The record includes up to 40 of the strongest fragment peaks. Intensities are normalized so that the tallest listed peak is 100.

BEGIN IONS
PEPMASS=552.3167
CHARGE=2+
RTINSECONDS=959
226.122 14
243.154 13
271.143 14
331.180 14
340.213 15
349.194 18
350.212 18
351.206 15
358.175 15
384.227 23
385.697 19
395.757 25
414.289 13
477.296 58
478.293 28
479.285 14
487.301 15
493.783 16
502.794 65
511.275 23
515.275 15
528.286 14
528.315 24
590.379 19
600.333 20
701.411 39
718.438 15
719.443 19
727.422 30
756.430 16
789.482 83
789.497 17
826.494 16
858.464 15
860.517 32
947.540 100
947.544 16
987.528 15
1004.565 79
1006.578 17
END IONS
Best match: VGSAAQIKAMK
Probability: 0.50
Alternatives: VGSAAQLKAMK, probability 0.50
These differ only by I and L, which have the same mass.
Matched peaks, taking the likeliest candidate: {"226.122": "b3-H2O", "271.143": "int. AAQ", "349.194": "y3", "351.206": "y6-NH3 2+", "358.175": "int. SAAQ", "384.227": "int. AAQI", "477.296": "y4", "493.783": "y10-H2O 2+", "502.794": "y10 2+", "590.379": "y5", "701.411": "y6-NH3", "718.438": "y6", "789.482": "y7", "826.494": "b9", "860.517": "y8", "947.540": "y9", "987.528": "y10-NH3", "1004.565": "y10"}

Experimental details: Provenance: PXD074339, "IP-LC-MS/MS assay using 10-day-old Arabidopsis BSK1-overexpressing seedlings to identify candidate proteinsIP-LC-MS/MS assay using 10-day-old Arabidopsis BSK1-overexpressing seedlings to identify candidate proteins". The sample was prepared from Arabidopsis thaliana. Conditions of this sample: material: seedlings; time: 10 days; extract: anti-GFP immunoprecipitation. The proteins were cleaved with trypsin. MS instrument: timsTOF Pro | fragmentation: CID.